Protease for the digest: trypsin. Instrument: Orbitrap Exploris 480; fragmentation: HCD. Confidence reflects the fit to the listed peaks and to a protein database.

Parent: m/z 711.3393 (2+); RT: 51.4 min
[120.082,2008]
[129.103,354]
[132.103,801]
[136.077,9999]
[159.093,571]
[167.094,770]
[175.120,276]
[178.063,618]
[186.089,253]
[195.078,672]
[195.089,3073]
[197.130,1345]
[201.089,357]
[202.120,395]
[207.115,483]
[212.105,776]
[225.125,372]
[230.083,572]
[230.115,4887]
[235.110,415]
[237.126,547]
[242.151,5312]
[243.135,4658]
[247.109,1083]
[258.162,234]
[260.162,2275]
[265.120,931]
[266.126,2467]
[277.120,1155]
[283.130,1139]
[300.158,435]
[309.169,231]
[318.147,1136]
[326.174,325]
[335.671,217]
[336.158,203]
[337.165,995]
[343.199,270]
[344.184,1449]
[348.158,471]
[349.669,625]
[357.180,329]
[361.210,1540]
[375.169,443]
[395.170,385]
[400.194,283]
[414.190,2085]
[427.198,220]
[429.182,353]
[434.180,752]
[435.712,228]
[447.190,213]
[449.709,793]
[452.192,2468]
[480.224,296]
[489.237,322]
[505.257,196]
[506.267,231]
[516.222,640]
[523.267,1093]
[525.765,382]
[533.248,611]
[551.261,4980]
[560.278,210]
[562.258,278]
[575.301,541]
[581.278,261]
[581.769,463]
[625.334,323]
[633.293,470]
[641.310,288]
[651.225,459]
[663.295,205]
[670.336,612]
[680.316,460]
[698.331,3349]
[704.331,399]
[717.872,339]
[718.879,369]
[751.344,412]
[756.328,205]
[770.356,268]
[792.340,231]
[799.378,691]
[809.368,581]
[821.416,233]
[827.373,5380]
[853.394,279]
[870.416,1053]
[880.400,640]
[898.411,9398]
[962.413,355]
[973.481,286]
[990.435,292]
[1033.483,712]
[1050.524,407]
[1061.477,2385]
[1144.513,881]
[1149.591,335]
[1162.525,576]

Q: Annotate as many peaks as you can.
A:
* 132.103 = y1 +L
* 260.162 = y2 +Q
* 361.210 = y3 +T
* 195.089 = b2 +GH
* 266.126 = b3 +A
* 337.165 = b4 +A
* 452.192 = b5 +D
* 551.261 = b6 +V
* 698.331 = b7 +F
* 349.669 = b7(2+)
* 827.373 = b8 +E
* 414.190 = b8(2+)
* 898.411 = b9 +A
* 449.709 = b9(2+)
* 1061.477 = b10 +Y
* 1162.525 = b11 +T
* 581.769 = b11(2+)
* 242.151 = y2-H2O
* 243.135 = y2-NH3
* 343.199 = y3-H2O
* 344.184 = y3-NH3
* 506.267 = y4-H2O
* 434.180 = b5-H2O
* 533.248 = b6-H2O
* 680.316 = b7-H2O
* 809.368 = b8-H2O
* 880.400 = b9-H2O
* 1144.513 = b11-H2O
* 167.094 = a2
* 309.169 = a4
* 523.267 = a6
* 670.336 = a7
* 799.378 = a8
* 870.416 = a9
* 1033.483 = a10
* 201.089 = internal EA
* 202.120 = internal TQ-CO
* 207.115 = internal AY-CO
* 212.105 = internal TQ-H2O
* 230.115 = internal TQ
* 235.110 = internal AY
* 237.126 = internal YT-CO
* 247.109 = internal YT-H2O
* 265.120 = internal YT
* 277.120 = internal FE
* 318.147 = internal AYT-H2O
* 336.158 = internal AYT
* 348.158 = internal FEA
* 357.180 = internal AADV
* 395.170 = internal HAAD
* 120.082 = immonium F
* 136.077 = immonium Y

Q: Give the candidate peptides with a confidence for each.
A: {"GHAADVFEAYTQL": 0.99}

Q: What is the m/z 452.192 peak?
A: m/z 452.192 corresponds to b5, i.e. the first 5 residues (GHAAD), charge 1+.

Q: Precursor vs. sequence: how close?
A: Referenced to the computed m/z of 711.3384, the error is +1.2 ppm.